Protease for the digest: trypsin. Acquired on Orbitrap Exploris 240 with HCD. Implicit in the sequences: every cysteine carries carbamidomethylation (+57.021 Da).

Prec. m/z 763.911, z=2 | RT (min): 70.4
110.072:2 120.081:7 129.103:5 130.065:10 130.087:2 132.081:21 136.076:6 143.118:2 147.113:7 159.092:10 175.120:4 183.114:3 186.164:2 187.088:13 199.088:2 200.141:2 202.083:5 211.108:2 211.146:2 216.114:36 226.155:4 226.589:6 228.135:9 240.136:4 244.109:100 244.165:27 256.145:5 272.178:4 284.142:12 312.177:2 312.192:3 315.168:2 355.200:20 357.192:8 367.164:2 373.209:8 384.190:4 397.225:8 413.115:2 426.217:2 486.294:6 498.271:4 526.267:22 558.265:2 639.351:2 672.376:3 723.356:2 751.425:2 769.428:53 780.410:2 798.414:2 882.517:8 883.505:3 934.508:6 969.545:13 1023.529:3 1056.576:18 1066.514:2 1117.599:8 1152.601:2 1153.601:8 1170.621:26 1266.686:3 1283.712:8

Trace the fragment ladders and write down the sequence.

The precursor sits at m/z 763.911 with charge 2+, so the neutral mass is 1525.807 Da.

From a start of water plus a proton (19.018), the y ions read from the C-terminal end:
y1 147.113: +128.095 = K
y2 244.165: +97.052 = P
y3 373.209: +129.044 = E
y4 486.294: +113.085 = L/I
y5 672.376: +186.082 = W
y6 769.428: +97.052 = P
y7 882.517: +113.089 = L/I
y8 969.545: +87.028 = S
y9 1056.576: +87.031 = S
y10 1170.621: +114.045 = N
y11 1283.712: +113.091 = L/I
From: last y ion; to: whole peptide (MH+); difference: 243.10 = a gap, perhaps D + K, or D + Q, or E + N, or G + W

From the N-terminus, the b series, with one proton (1.007) as its origin:
b2 244.109: +243.102 = a gap, perhaps D + Q, or E + N, or G + W
b3 357.192: +113.083 = L/I
b5 558.265: +201.073 = a gap, perhaps N + S

Partial sequence: [243.102]LNSSLPWLEPK. I and L are not distinguished.

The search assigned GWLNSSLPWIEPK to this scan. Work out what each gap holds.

The gap of 243.102 is GW, calculated 243.101.
Total: 1525.793 Da calculated, 1525.807 Da from the precursor.

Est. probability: 99%
Matched peaks: 129.10 = y1-H2O | 130.09 = y1-NH3 | 147.11 = y1 | 159.09 = imm W | 200.14 = int(LN-CO) | 202.08 = int(NS) | 211.15 = int(LP) | 216.11 = a2 | 226.16 = y2-H2O | 228.14 = int(LN) | 244.11 = b2 | 244.17 = y2 | 256.15 = int(PW-CO) | 284.14 = int(PW) | 315.17 = int(LNS) | 355.20 = y3-H2O | 357.19 = b3 | 373.21 = y3 | 397.23 = int(LPW) | 486.29 = y4 | 526.27 = int(PWIE) | 558.27 = b5 | 672.38 = y5 | 769.43 = y6 | 882.52 = y7 | 969.55 = y8 | 1056.58 = y9 | 1152.60 = y10-H2O | 1153.60 = y10-NH3 | 1170.62 = y10 | 1266.69 = y11-NH3 | 1283.71 = y11